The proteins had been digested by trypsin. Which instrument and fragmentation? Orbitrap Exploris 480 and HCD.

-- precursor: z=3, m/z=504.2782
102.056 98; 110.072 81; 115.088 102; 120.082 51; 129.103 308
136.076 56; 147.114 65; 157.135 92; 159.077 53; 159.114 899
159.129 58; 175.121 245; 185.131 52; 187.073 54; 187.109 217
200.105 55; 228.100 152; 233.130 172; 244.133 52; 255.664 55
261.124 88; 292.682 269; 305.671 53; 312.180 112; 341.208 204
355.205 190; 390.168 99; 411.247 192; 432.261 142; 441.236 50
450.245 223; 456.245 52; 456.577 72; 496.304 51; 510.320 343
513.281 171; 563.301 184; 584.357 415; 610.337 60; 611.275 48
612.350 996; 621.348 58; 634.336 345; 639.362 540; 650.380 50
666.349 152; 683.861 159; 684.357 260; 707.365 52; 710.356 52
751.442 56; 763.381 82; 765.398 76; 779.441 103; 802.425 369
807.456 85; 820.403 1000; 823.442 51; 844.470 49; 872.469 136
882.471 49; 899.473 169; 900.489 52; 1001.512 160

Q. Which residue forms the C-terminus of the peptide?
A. The residue is arginine (R).

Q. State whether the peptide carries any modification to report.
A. The answer is no.

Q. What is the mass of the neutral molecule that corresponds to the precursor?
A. The neutral mass is 1509.813 Da, from (m/z − 1.00728) × 3.

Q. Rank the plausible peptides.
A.
1) ALRDGVPYEVVHR (confidence 0.99)

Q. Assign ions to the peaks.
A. 102.056 (imm E), 110.072 (imm H), 136.076 (imm Y), 157.135 (a_2), 175.121 (y_1), 185.131 (b_2), 255.664 (y_4++), 312.180 (y_2), 355.205 (b_7++), 390.168 (internal PYE), 411.247 (y_3), 441.236 (y_7-H2O++), 450.245 (y_7++), 510.320 (y_4), 513.281 (b_5), 584.357 (a_6), 612.350 (b_6), 621.348 (y_5-H2O), 639.362 (y_5), 802.425 (y_6), 844.470 (a_8), 872.469 (b_8), 899.473 (y_7), 1001.512 (b_9)
Apparently also in the isolation window: SVGEAMSIGR, charge 2, m/z 503.76; its peaks: 187.109 (b_2), 244.133 (b_3), 432.261 (y_4), 563.301 (y_5), 634.336 (y_6), 763.381 (y_7), 820.403 (y_8)